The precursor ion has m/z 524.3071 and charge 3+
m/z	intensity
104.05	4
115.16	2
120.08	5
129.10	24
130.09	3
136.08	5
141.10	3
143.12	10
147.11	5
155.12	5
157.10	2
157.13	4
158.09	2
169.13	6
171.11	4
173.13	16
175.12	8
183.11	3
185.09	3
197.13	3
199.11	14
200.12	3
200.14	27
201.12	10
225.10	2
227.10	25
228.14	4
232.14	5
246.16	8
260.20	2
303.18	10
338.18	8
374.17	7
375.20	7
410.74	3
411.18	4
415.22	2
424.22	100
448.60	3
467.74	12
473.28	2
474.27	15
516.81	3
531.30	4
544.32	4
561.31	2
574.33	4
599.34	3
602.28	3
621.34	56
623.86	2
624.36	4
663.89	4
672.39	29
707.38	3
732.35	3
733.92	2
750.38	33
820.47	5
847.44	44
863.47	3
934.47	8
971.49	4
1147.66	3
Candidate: NLPVDYKRPDILK (prob. 0.99)
Modified residues: none; Formula: C72H119N19O20; Theoretical neutral mass: 1569.8879 Da; Error: +7.4 ppm; Matched intensity: 19%; Cleavages seen: 6 of 12; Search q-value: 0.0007; Source protein: Small ribosomal subunit protein bS18 (rpsR, A0A4P6HMZ9); Stretches of unproven order: N1-L2, Y6-I11
Assigned peaks: 129.10 (y1-H2O); 130.09 (y1-NH3); 136.08 (imm. Y); 147.11 (y1); 200.14 (a2); 228.14 (b2); 260.20 (y2); 448.60 (y11+++); 516.81 (y8++); 574.33 (y9++); 623.86 (y10++); 663.89 (y11-NH3++); 672.39 (y11++); 1147.66 (y9)
Probably co-isolated: LSPEFVEAR (2+), giving 175.12 (y1); 201.12 (b2); 246.16 (y2); 375.20 (y3); 474.27 (y4); 621.34 (y5); 750.38 (y6); 847.44 (y7); 934.47 (y8)

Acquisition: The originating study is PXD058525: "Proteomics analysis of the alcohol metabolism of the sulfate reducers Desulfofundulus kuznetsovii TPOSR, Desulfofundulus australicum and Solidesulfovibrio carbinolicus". Digestion of the proteins employed trypsin. The instrument in this experiment was Orbitrap Exploris 480; ions were fragmented by HCD.